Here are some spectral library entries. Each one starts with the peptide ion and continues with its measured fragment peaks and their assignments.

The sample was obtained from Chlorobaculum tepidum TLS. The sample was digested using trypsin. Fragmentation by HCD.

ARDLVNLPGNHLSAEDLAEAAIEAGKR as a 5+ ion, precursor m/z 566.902
183.113	3	int(LS-H2O)
185.129	4	int(LA)
185.164	5	?
199.144	4	?
199.181	6	?
200.139	12	?
201.087	10	int(AE)
201.123	10	int(LS)
207.758	3	?
212.103	3	?
214.118	3	int(VN)
214.634	4	?
215.139	4	int(IE-CO)
218.149	5	?
226.118	6	?
229.118	6	int(DL)
239.150	4	?
240.134	5	?
243.134	3	int(IE)
251.150	4	int(HL)
257.161	3	int(AGK)
264.169	7	?
269.124	4	int(PGN)
271.656	5	y5-H2O^2
272.123	8	int(AEA)
276.101	7	?
289.187	4	?
326.147	4	b3-NH3
337.202	6	y6^2
343.172	18	b3
343.210	3	y3-NH3
357.190	3	?
360.236	6	y3
372.723	7	y7^2
378.189	5	?
381.177	8	?
385.208	4	int(LAEA)
400.229	8	?
402.271	3	?
406.183	9	int(PGNH)
408.240	9	y8^2
414.213	11	?
428.226	8	?
428.259	4	a4
431.272	24	y4
438.207	6	?
452.202	4	?
456.256	28	b4
461.206	43	?
473.265	3	?
496.724	4	?
503.753	4	?
508.282	7	y10^2
517.750	20	?
519.267	13	int(PGNHL)
527.331	6	a5
539.264	5	?
544.262	5	?
553.268	15	?
555.325	30	b5
560.315	41	y5
570.299	5	?
582.301	9	?
604.295	4	?
606.300	5	int(PGNHLS)
617.790	13	?
618.290	15	?
641.374	9	a6
642.386	4	?
646.836	16	?
653.305	7	?
653.808	10	?
669.368	100	b6
673.400	32	y6
677.341	4	?
678.342	5	y13-NH3^2
683.683	11	y20^3
688.374	4	?
696.345	7	?
714.357	12	?
718.036	4	?
720.369	7	?
743.369	4	?
744.436	42	y7
754.457	19	a7
765.892	4	y15^2
782.451	12	b7
806.379	5	?
815.474	38	y8
827.439	12	?
851.926	7	b16^2
889.477	28	?
899.455	5	?
907.488	8	?
921.407	33	?
934.535	4	?
944.516	27	y9
1015.553	19	y10
1034.493	11	?
1105.523	8	?
Est. probability: 0.99

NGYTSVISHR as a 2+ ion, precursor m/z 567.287
183.113	4	int(IS-H2O)
183.974	4	?
187.144	12	?
201.123	6	int(IS)
203.566	4	?
215.139	8	?
229.118	4	?
237.123	4	?
239.104	5	?
263.069	5	?
276.099	6	?
290.114	7	?
312.178	4	y2
317.124	5	b3-H2O
318.108	5	b3-NH3
335.135	28	b3
347.762	4	?
376.154	4	?
399.211	24	y3
418.178	4	?
419.155	6	b4-NH3
512.295	33	y4
535.212	5	?
549.769	5	?
555.258	7	?
558.776	5	prec-NH3^2
587.767	5	?
599.326	9	?
611.363	21	y5
663.295	8	?
698.394	57	y6
703.396	8	?
741.306	5	?
781.428	5	y7-H2O
799.442	100	y7
817.483	6	?
874.435	5	?
876.452	4	?
882.441	6	?
917.524	6	?
918.527	14	?
962.510	13	y8
1001.493	5	?
1001.791	5	?
1019.555	4	?
Est. probability: 0.99